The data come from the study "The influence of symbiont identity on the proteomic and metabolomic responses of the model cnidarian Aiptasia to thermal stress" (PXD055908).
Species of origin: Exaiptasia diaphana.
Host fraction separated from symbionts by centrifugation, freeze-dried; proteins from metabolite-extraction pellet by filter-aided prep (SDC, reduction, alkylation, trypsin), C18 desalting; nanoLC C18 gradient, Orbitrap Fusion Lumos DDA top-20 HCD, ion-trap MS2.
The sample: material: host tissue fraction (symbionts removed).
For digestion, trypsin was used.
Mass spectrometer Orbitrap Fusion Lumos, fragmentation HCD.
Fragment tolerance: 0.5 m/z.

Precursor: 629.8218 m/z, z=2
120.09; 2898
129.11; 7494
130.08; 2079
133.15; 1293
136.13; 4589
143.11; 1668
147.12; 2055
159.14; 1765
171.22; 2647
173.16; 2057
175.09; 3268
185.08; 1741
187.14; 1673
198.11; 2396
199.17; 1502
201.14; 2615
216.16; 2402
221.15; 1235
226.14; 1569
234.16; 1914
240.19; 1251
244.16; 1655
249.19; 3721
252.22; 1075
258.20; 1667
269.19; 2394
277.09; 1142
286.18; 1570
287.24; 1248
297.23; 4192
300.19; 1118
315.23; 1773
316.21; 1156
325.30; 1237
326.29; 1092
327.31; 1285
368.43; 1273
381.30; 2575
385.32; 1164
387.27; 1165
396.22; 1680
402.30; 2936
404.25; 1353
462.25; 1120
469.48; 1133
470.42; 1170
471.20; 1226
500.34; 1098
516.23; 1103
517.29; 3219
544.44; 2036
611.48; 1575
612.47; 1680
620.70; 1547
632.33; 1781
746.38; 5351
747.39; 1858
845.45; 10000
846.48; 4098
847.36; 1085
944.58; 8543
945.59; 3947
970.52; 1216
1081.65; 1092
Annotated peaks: y1 at 175.09, y4 at 404.25, y5 at 517.29, y6 at 632.33, y7 at 746.38, y8 at 845.45, y9 at 944.58, b2 at 129.11, b3 at 216.16, b4 at 315.23, b3-H2O at 198.11, b4-H2O at 297.23, b5-H2O at 396.22, precursor-H2O^2 at 620.70, y7 isotope at 747.39, y8 isotope at 846.48, y9 isotope at 945.59
Possible sequences:
1. GASVVVNDLGGDR [confident]
PTMs: none
Calculated monoisotopic mass: 1257.6313 Da
Mass error: -1.8 ppm
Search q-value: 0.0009
Source protein: Peroxisomal multifunctional enzyme type 2 (A0A913Y5X7)
Location: 33-45
Precursor neutral mass: 1257.629 Da